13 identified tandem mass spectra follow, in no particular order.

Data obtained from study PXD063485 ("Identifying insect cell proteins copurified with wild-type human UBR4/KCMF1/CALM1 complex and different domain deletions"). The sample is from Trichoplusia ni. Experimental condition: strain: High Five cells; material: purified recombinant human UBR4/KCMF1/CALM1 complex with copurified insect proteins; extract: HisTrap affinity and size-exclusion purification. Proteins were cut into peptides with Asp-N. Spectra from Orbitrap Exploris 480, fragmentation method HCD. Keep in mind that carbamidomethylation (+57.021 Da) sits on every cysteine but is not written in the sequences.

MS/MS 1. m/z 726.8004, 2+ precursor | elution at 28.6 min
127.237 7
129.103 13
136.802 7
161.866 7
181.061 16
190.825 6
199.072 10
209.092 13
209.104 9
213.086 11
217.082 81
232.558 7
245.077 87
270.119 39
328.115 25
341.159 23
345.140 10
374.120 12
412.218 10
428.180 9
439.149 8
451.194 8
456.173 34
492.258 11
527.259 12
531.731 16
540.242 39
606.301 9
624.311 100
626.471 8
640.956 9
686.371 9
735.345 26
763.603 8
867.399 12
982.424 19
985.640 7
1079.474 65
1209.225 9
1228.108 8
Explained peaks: y2 at 270.119, y3 at 341.159, y5 at 527.259, y6 at 624.311, y8 at 867.399, y9 at 982.424, y10 at 1079.474, y10^2 at 540.242, b2 at 245.077, b3 at 374.120, y6-H2O at 606.301, y7-NH3 at 735.345, y10-NH3^2 at 531.731, a2 at 217.082, internal-AH at 209.104, internal-PD at 213.086, internal-PDD at 328.115, internal-QPSV at 412.218, internal-DQPS at 428.180, internal-PDDQ at 456.173, internal-PSVAH at 492.258
Putative peptide: DEEPDDQPSVAHN
Certainty: 0.99
Mass error: +4.2 ppm
Measured neutral mass: 1451.586 Da

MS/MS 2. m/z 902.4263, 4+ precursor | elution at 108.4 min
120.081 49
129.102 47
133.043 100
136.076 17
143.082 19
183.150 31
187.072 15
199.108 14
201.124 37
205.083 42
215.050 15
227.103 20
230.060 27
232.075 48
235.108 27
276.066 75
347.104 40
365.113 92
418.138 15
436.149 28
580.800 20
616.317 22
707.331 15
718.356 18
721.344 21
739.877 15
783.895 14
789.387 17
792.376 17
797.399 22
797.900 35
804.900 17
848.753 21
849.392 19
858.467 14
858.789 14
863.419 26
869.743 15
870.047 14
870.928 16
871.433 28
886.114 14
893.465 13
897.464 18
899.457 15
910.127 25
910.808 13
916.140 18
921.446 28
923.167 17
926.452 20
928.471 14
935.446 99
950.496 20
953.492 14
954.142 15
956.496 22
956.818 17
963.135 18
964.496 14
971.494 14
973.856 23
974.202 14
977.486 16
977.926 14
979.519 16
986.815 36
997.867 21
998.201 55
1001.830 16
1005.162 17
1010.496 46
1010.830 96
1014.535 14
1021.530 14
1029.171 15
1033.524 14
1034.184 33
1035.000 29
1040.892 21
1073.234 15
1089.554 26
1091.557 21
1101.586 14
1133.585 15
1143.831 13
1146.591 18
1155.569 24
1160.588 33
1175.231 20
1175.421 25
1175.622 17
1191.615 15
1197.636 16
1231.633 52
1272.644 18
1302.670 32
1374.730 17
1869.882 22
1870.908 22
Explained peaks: y2 at 205.083, y3 at 365.113, y4 at 436.149, b7 at 849.392, b8 at 977.486, b10 at 1191.615, b13^2 at 797.399, b14^2 at 870.928, b15 at 1869.882, b15^2 at 935.446, b23^3 at 886.114, b25^3 at 963.135, b26^3 at 986.815, b27^3 at 1010.496, b28^3 at 1034.184, y2-H2O at 187.072, y3-H2O at 347.104, y4-H2O at 418.138, b15-H2O^2 at 926.452, a2 at 235.108, imm F at 120.081, imm C(cam) at 133.043, b13^2 isotope at 797.900, b14^2 isotope at 871.433, b27^3 isotope at 1010.830
Putative peptide: DFGPERFKLTECLFEPTLGAPHLACAAAAACDA
Certainty: 0.90
Mass error: +0.5 ppm
Measured neutral mass: 3605.676 Da

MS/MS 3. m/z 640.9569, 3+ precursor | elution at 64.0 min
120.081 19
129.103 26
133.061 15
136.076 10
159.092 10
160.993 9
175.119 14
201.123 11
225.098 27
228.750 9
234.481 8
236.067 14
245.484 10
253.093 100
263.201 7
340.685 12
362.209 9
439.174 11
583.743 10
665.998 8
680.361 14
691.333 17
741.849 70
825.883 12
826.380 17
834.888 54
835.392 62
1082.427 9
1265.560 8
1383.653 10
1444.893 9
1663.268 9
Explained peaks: y1 at 175.119, y4 at 680.361, y4^2 at 340.685, y11^2 at 741.849, y12^2 at 834.888, b2 at 253.093, b3 at 439.174, y8-NH3^2 at 583.743, y12-H2O^2 at 825.883, y12-NH3^2 at 826.380, a2 at 225.098, internal-TV at 201.123, imm Y at 136.076, imm W at 159.092, y12^2 isotope at 835.392
Putative peptide: DHWTVVCNNDYWRR
Certainty: 0.90
Mass error: +0.2 ppm
Measured neutral mass: 1919.849 Da

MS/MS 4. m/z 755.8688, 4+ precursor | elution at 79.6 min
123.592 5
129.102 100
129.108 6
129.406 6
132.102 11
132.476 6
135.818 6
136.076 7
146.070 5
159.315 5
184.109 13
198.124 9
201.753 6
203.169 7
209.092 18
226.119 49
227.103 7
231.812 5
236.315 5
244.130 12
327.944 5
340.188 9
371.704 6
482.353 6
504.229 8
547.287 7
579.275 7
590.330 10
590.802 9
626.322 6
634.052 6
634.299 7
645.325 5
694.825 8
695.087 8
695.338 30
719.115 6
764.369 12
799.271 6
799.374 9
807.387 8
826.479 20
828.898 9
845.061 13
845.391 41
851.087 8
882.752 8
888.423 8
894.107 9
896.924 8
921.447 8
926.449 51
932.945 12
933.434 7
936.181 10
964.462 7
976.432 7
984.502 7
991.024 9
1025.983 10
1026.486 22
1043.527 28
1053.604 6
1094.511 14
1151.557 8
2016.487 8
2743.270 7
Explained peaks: y1 at 132.102, y8 at 826.479, y10 at 1043.527, y11^2 at 590.802, y12^2 at 626.322, y15^2 at 828.898, y17^2 at 932.945, y18^2 at 1025.983, y19^2 at 1094.511, y22^3 at 851.087, y23^3 at 894.107, y24^3 at 926.449, y24^4 at 695.087, b2 at 244.130, y16-H2O^2 at 888.423, b2-H2O at 226.119, b2-NH3 at 227.103, internal-PEL at 340.188, internal-PELHL at 590.330, y18^2 isotope at 1026.486
Putative peptide: DKPELHLHWAHFEEAHGCPARAADIL
Certainty: 0.90
Mass error: -1.7 ppm
Measured neutral mass: 3019.446 Da

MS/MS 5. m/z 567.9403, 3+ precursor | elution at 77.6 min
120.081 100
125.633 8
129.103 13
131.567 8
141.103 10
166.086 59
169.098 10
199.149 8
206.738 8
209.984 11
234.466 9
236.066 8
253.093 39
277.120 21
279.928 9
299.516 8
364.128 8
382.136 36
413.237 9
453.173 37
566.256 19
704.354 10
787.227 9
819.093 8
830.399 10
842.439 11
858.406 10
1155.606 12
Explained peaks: y1 at 166.086, b2 at 253.093, b3 at 382.136, b4 at 453.173, b5 at 566.256, b13^2 at 704.354, y2-H2O at 277.120, b3-H2O at 364.128, imm F at 120.081
Putative peptide: DHEAILGSVREAEEF
Certainty: 0.90
Mass error: -0.9 ppm
Measured neutral mass: 1700.799 Da

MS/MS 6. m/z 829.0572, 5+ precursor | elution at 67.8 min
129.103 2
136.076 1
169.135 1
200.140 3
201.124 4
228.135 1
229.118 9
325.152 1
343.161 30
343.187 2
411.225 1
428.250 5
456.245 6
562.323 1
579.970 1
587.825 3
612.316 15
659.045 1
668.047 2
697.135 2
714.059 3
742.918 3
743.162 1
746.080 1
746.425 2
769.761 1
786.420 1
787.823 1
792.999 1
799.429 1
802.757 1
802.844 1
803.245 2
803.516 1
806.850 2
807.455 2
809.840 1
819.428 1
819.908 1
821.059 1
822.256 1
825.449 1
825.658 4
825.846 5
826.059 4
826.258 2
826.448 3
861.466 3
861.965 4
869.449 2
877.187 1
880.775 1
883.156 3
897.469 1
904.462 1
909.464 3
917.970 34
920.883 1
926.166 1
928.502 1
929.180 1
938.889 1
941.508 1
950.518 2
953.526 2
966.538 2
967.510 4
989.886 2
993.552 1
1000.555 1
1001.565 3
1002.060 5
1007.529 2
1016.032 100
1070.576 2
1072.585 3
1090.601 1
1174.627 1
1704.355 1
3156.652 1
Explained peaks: y4 at 562.323, y9 at 1174.627, y9^2 at 587.825, y14^2 at 861.466, y16^2 at 953.526, y18^2 at 1070.576, y18^3 at 714.059, y24^3 at 926.166, b2 at 229.118, b17^2 at 1001.565, b17^3 at 668.047, b19^3 at 746.080, b20^3 at 769.761, b21^3 at 807.455, b24^3 at 928.502, b26^3 at 989.886, y6-NH3 at 819.428, a2 at 201.124, p-H2O^5 at 825.449, p-NH3^5 at 825.658, y14^2 isotope at 861.965, b17^2 isotope at 1002.060
Putative peptide: DLLALLRERREPPPHAHPHALPEHLAPLQHHHHRL
Certainty: 0.90
Mass error: +3.0 ppm
Measured neutral mass: 4140.250 Da

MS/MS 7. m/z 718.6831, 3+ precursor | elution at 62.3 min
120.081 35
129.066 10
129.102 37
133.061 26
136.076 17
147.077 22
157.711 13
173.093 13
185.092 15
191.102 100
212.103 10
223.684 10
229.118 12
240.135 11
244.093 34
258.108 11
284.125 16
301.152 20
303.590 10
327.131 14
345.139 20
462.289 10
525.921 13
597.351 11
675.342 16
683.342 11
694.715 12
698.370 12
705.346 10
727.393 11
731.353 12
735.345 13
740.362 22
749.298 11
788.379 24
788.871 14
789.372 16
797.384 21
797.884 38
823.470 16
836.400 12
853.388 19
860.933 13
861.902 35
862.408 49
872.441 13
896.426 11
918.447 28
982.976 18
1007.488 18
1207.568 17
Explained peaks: y2 at 191.102, b2 at 244.093, b3 at 345.139, b6 at 735.345, b9 at 1007.488, b11 at 1207.568, b15^2 at 797.384, b16^2 at 861.902, b17^2 at 918.447, y2-H2O at 173.093, y3-H2O at 301.152, y8-H2O at 872.441, b3-H2O at 327.131, b14-NH3^2 at 731.353, b15-H2O^2 at 788.379, b15-NH3^2 at 788.871, b16-NH3^2 at 853.388, internal-AEG at 258.108, imm F at 120.081, b15-NH3^2 isotope at 789.372, b15^2 isotope at 797.884, b16^2 isotope at 862.408
Putative peptide: DQTFSRSGKAEGLTDELQTA
Certainty: 0.90
Mass error: +1.8 ppm
Measured neutral mass: 2153.027 Da

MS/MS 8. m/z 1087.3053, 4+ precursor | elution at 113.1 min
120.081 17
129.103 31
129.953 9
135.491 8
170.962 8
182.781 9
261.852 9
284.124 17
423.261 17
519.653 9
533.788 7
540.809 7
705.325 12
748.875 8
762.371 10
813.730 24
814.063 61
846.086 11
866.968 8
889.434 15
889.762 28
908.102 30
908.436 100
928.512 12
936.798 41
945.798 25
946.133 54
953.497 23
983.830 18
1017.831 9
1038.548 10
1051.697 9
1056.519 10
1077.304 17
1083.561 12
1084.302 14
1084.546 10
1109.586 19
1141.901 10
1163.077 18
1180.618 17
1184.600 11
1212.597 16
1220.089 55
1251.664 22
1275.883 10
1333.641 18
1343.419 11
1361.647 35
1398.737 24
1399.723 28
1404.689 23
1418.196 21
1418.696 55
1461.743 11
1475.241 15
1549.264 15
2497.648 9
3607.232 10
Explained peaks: y3 at 423.261, y8 at 953.497, y10 at 1109.586, y11 at 1180.618, y12 at 1251.664, y13 at 1398.737, b12^2 at 705.325, b22^2 at 1220.089, b22^3 at 813.730, b23^3 at 846.086, b25^2 at 1361.647, b25^3 at 908.102, b26^2 at 1418.196, b26^3 at 945.798, y20-H2O^2 at 1084.546, internal-PEG at 284.124, imm F at 120.081, b22^3 isotope at 814.063, b26^3 isotope at 946.133, b26^2 isotope at 1418.696
Putative peptide: DLRSPNCQGLMHLSGRPVAAYDPEGLIFAAGVNSESIKLY
Certainty: 0.90
Mass error: +6.8 ppm
Measured neutral mass: 4345.192 Da

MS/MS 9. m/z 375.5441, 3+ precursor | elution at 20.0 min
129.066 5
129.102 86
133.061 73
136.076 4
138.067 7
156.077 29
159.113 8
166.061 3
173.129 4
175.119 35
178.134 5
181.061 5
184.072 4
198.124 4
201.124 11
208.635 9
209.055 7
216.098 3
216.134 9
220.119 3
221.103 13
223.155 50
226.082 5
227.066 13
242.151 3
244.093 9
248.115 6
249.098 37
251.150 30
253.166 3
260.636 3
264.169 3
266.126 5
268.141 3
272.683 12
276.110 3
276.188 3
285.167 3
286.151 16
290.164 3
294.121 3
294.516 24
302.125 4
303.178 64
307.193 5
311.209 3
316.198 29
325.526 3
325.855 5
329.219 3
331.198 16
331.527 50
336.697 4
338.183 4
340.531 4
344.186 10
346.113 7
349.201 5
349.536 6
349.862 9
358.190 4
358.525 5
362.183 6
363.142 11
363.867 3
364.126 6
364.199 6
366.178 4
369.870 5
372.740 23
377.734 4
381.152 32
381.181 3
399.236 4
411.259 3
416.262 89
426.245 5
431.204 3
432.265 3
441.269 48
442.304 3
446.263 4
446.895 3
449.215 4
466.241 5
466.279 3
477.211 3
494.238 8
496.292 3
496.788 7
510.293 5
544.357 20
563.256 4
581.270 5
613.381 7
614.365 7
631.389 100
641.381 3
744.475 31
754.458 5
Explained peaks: y1 at 175.119, y2 at 303.178, y3 at 416.262, y3^2 at 208.635, y4 at 544.357, y4^2 at 272.683, y5 at 631.389, y5^2 at 316.198, y6 at 744.475, y6^2 at 372.740, y7^2 at 441.269, y7^3 at 294.516, b2 at 244.093, b3 at 381.152, b4 at 494.238, b5 at 581.270, y2-H2O at 285.167, y2-NH3 at 286.151, y3-NH3 at 399.236, y4-NH3^2 at 264.169, y5-H2O at 613.381, y5-NH3 at 614.365, y5-H2O^2 at 307.193, y7-H2O^2 at 432.265, y8-H2O^2 at 496.292, y8-NH3^2 at 496.788, b2-H2O at 226.082, b2-NH3 at 227.066, b3-H2O at 363.142, b3-NH3 at 364.126, b4-NH3 at 477.211, b5-H2O at 563.256, a2 at 216.098, a4 at 466.241, p-NH3^3 at 369.870, internal-IS-CO at 173.129, internal-SK-H2O at 198.124, internal-IS at 201.124, internal-SK at 216.134, internal-HI-CO at 223.155, internal-LQ at 242.151, internal-HI at 251.150, internal-QH at 266.126, internal-ISK-H2O at 311.209, internal-ISK at 329.219, internal-HIS at 338.183, internal-ISKL at 442.304, internal-HISK at 466.279
Putative peptide: DQHISKLQR
Certainty: 0.99
Mass error: +0.6 ppm
Measured neutral mass: 1123.610 Da

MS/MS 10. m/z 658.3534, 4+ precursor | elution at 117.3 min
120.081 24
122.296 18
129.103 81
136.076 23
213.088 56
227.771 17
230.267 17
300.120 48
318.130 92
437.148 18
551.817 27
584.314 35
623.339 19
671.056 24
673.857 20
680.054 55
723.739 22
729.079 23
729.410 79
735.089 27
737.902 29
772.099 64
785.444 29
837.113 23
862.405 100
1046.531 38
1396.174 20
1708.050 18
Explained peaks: y3 at 318.130, b6 at 584.314, b8 at 862.405, b10 at 1046.531, b12^2 at 623.339, b13^2 at 673.857, b14^2 at 737.902, b19^3 at 680.054, b20^3 at 729.079, y3-H2O at 300.120, b15-H2O^2 at 785.444, internal-PD at 213.088, imm F at 120.081, imm Y at 136.076
Putative peptide: DVRAAAYDLAKATKLLVTHFQPDS
Certainty: 0.90
Mass error: -0.7 ppm
Measured neutral mass: 2629.384 Da

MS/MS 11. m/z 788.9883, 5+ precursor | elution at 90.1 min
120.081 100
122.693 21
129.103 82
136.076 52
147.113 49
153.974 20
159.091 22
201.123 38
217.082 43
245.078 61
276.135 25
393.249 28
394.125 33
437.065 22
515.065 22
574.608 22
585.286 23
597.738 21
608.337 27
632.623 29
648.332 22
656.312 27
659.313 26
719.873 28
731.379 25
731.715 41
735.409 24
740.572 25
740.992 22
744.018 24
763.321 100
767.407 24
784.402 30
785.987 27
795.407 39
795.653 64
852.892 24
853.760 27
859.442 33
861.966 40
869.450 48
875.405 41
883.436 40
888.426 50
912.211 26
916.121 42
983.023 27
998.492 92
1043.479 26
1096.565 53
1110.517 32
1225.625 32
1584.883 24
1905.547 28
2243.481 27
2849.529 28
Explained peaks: y1 at 147.113, y3 at 393.249, y7 at 869.450, y8 at 998.492, y10 at 1225.625, y19^2 at 1096.565, y19^3 at 731.379, b2 at 245.078, b6 at 763.321, b11^2 at 656.312, b15^2 at 875.405, b19^2 at 1110.517, y1-H2O at 129.103, b9-NH3 at 1043.479, a2 at 217.082, imm F at 120.081, y19^3 isotope at 731.715
Putative peptide: DEFQKDPLSHNFPGHPMNQPSKALNLENTNFFVK
Certainty: 0.90
Mass error: +1.2 ppm
Measured neutral mass: 3939.905 Da

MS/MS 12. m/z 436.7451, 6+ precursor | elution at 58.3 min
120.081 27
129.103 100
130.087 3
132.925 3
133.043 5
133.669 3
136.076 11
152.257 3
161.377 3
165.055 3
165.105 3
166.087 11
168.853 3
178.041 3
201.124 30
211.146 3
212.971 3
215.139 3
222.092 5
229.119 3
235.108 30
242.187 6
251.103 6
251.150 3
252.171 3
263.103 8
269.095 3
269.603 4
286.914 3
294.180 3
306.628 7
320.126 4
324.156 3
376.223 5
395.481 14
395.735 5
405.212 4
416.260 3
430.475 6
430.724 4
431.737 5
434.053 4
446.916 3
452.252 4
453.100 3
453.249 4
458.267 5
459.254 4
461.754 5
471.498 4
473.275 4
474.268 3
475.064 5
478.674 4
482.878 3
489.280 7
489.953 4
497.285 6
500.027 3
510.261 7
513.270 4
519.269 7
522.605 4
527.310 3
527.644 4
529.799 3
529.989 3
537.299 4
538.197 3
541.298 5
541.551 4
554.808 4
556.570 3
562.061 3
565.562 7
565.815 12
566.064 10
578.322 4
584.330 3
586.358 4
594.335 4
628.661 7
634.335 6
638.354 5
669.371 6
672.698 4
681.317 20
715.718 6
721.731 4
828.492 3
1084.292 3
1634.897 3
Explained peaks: y1 at 166.087, y2 at 294.180, y4 at 510.261, y5 at 638.354, y6^2 at 376.223, y6^3 at 251.150, y8^2 at 497.285, y11^2 at 669.371, y12^3 at 489.280, b2 at 229.119, b8^2 at 461.754, b9^2 at 519.269, y3-H2O at 405.212, y7-H2O^2 at 431.737, a2 at 201.124, internal-PPE at 324.156, internal-KPPE at 452.252, internal-KTDK at 473.275, internal-PPEKND at 681.317, imm F at 120.081
Putative peptide: DLKPPEKNDLKTDKIEIKSEKF
Certainty: 0.99
Mass error: +2.0 ppm
Measured neutral mass: 2614.427 Da

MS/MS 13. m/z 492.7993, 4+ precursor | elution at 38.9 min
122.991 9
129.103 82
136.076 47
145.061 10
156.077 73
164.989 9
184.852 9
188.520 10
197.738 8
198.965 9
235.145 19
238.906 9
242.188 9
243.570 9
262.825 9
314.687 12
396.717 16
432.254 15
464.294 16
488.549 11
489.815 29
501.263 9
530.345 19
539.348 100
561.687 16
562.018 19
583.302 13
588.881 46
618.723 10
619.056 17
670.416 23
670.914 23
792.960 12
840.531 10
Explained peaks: y1 at 156.077, y8^2 at 489.815, y9^2 at 539.348, y10^2 at 588.881, y11^2 at 670.416, y14^3 at 561.687, b5 at 501.263, b7^2 at 396.717, y9-H2O^2 at 530.345, a2 at 145.061, internal-LK at 242.188, imm Y at 136.076, y14^3 isotope at 562.018, y11^2 isotope at 670.914
Putative peptide: DGLKSKYVVIRPKKSLH
Certainty: 0.90
Mass error: +0.0 ppm
Measured neutral mass: 1967.168 Da